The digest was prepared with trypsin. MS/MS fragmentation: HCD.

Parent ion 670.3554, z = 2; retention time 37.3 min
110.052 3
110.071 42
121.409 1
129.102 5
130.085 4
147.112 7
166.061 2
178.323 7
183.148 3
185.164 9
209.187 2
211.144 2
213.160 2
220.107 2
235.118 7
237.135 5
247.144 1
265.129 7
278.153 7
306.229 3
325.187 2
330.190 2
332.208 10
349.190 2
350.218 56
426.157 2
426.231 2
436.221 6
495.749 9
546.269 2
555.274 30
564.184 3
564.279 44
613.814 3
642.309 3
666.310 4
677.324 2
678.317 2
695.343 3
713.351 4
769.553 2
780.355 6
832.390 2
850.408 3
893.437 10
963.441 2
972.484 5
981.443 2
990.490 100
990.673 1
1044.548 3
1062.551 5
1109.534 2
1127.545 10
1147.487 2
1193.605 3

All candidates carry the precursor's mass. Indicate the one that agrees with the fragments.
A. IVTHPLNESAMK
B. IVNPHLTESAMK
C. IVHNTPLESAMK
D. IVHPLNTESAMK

Option D: IVHPLNTESAMK.

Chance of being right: 0.99
Fragment assignments: imm H at 110.071, y1-H2O at 129.102, y1-NH3 at 130.085, y1 at 147.112, internal PL-CO at 183.148, a2 at 185.164, internal PL at 211.144, b2 at 213.160, internal HP at 235.118, internal VH at 237.135, y2 at 278.153, internal PLN at 325.187, b3-H2O at 332.208, y3 at 349.190, b3 at 350.218, internal PLNT at 426.231, y4 at 436.221, y9++ at 495.749, y10-H2O++ at 555.274, y10++ at 564.279, y11++ at 613.814, internal PLNTES at 642.309, y6 at 666.310, y7 at 780.355, y8 at 893.437, y9-H2O at 972.484, y9 at 990.490, b10-H2O at 1044.548, b10 at 1062.551, y10-H2O at 1109.534, y10 at 1127.545, b11 at 1193.605